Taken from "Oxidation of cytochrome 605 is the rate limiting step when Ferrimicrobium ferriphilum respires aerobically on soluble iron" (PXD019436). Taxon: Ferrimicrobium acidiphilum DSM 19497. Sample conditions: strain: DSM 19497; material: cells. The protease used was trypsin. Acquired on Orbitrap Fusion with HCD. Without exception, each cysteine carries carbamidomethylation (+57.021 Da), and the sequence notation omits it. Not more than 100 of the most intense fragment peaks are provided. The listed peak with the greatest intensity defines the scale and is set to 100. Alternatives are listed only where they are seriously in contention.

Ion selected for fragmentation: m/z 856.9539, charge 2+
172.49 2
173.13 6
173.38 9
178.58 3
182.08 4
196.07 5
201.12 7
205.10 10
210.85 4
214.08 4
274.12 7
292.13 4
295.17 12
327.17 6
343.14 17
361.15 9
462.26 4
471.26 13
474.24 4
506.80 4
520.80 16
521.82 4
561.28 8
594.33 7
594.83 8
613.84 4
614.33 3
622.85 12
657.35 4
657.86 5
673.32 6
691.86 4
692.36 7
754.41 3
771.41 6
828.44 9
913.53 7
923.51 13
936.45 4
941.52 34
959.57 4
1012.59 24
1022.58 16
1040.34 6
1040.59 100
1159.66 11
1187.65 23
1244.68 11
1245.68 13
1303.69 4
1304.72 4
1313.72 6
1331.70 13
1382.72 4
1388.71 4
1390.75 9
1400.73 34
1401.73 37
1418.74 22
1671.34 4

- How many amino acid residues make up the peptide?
  It contains 16 residues.

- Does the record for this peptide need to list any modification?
  No, none.

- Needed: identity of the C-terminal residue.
  Tyrosine, i.e. Y.

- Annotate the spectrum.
  173.13: int. SI-CO | 182.08: y1 | 201.12: int. SI | 205.10: int. GF | 274.12: int. FGS-H2O | 292.13: int. FGS | 295.17: y2 | 462.26: b9-H2O 2+ | 471.26: b9 2+ | 520.80: b10 2+ | 561.28: b5 | 594.33: b11 2+ | 594.83: b11 2+ isotope | 613.84: b12-H2O 2+ | 614.33: b12-NH3 2+ | 622.85: b12 2+ | 657.35: b13-H2O 2+ | 673.32: y6 | 771.41: b7 | 828.44: b8 | 913.53: a9 | 923.51: b9-H2O | 941.52: b9 | 1012.59: a10 | 1022.58: b10-H2O | 1040.59: b10 | 1159.66: a11 | 1187.65: b11 | 1244.68: b12 | 1245.68: b12 isotope | 1313.72: b13-H2O | 1331.70: b13 | 1390.75: a14 | 1400.73: b14-H2O | 1401.73: b14-NH3 | 1418.74: b14

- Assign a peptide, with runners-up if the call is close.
  EAGFRPLGLVFGSSIY
Confidence in the match: confident